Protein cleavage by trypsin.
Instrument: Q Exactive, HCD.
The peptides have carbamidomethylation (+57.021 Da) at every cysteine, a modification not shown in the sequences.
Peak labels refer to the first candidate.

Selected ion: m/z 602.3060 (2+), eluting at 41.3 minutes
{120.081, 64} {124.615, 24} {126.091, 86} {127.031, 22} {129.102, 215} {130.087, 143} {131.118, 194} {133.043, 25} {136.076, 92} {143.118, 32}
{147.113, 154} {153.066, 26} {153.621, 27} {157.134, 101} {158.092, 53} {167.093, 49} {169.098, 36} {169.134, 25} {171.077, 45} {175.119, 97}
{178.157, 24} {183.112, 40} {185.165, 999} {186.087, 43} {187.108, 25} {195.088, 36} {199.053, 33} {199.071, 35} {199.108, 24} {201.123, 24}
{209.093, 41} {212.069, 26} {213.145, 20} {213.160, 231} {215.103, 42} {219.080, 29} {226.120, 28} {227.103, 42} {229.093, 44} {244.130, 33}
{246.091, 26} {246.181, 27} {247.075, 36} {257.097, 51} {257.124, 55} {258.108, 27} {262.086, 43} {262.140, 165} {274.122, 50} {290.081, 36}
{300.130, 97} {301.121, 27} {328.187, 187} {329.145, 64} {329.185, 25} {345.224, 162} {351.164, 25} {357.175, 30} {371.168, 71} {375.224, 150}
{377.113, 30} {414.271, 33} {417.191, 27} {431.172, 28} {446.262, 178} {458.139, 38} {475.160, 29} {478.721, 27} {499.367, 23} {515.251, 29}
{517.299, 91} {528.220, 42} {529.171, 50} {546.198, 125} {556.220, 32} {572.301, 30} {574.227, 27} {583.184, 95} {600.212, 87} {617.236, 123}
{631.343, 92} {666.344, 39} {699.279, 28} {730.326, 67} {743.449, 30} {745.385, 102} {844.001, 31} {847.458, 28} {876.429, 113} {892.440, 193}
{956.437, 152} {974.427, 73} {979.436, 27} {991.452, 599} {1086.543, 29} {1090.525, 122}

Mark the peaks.
y1 +K at 147.113; y2 +D at 262.140; y3 +I at 375.224; y4 +A at 446.262; y5 +A at 517.299; y6 +N at 631.343; y7 +N at 745.385; y8 +M at 876.429; y9 +D at 991.452; y10 +V at 1090.525; b2 +IV at 213.160; b3 +D at 328.187; y1-H2O at 129.102; y1-NH3 at 130.087; y2-H2O at 244.130; y9-NH3 at 974.427; a2 at 185.165; internal-NA-CO at 158.092; internal-NA at 186.087; internal-VD-CO at 187.108; internal-VD at 215.103; internal-DM-CO at 219.080; internal-NN at 229.093; internal-MN at 246.091; internal-DM at 247.075; internal-NAA at 257.124; internal-NNA at 300.130; internal-NNAA at 371.168; internal-MNNA at 431.172; internal-DMNN at 475.160

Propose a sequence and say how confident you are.
- IVDMNNAAIDK (99%)

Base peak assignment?
m/z 185.165 is a2: the first 2 residues (IV), charge 1+, minus CO.